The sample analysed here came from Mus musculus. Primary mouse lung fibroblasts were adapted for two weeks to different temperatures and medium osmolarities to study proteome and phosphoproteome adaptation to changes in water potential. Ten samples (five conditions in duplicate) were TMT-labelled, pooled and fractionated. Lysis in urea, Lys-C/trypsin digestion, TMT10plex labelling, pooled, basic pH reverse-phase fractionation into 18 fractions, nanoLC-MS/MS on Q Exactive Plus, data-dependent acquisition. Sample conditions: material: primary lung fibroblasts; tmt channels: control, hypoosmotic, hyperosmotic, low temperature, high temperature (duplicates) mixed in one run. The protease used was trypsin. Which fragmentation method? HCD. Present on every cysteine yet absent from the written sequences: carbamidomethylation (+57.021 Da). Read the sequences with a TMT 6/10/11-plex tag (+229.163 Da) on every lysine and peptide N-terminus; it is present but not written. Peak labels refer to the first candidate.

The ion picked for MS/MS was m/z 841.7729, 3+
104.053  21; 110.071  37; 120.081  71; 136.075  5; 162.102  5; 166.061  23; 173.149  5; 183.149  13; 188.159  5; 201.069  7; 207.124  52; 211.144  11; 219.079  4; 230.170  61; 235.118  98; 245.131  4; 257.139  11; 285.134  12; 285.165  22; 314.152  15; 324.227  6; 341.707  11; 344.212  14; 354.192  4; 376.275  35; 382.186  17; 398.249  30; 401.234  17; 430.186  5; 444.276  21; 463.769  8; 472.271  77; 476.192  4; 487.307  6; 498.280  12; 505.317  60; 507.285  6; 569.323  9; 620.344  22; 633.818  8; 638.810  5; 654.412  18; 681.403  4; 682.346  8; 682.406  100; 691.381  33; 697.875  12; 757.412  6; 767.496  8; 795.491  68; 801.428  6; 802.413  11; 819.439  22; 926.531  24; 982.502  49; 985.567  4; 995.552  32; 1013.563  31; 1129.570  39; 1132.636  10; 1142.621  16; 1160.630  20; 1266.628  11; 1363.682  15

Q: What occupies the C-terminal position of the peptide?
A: Lysine (K)

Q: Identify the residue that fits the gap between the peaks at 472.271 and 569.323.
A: The peaks are 97.052 apart, matching proline (P) with residue mass 97.053.

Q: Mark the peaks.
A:
* 376.275 = y1 +K
* 505.317 = y2 +E
* 620.344 = y3 +D
* 691.381 = y4 +A
* 819.439 = y5 +Q
* 982.502 = y6 +Y
* 1129.570 = y7 +F
* 1266.628 = y8 +H
* 633.818 = y8++
* 1363.682 = y9 +P
* 682.346 = y9++
* 344.212 = b1 +N
* 401.234 = b2 +G
* 472.271 = b3 +A
* 569.323 = b4 +P
* 682.406 = b5 +I
* 795.491 = b6 +I
* 926.531 = b7 +M
* 1013.563 = b8 +S
* 1160.630 = b9 +F
* 697.875 = b11++ +PH
* 487.307 = y2-H2O
* 801.428 = y5-H2O
* 802.413 = y5-NH3
* 995.552 = b8-H2O
* 1142.621 = b9-H2O
* 444.276 = a3
* 654.412 = a5
* 767.496 = a6
* 985.567 = a8
* 1132.636 = a9
* 183.149 = int PI-CO
* 201.069 = int MS-H2O
* 207.124 = int PH-CO
* 211.144 = int PI
* 219.079 = int MS
* 235.118 = int PH
* 245.131 = int IM
* 257.139 = int HF-CO
* 285.134 = int HF
* 324.227 = int PII
* 382.186 = int FPH
* 104.053 = immonium M
* 110.071 = immonium H
* 120.081 = immonium F
* 136.075 = immonium Y
* 230.170 = whole tag

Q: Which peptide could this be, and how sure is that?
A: NGAPIIMSFPHFYQADEK
Certainty: near certain